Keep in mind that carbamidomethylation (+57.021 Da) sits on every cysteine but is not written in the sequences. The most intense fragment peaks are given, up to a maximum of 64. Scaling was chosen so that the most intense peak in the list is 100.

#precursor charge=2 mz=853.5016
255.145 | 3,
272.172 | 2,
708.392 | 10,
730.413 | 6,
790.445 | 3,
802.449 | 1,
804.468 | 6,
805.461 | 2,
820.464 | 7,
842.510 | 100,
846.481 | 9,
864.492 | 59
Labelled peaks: no assignments
Candidates, best first: not identified

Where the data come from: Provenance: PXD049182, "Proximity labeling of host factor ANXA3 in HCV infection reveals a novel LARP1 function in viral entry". Sample details: organism: Homo sapiens; hepatitis C virus; strain: Huh7.5; material: cell lysate streptavidin pull-down; extract: biotinylated proteins, streptavidin enrichment, in-gel trypsin digest. Cleaved with trypsin. MS/MS on Q Exactive, fragmentation by HCD.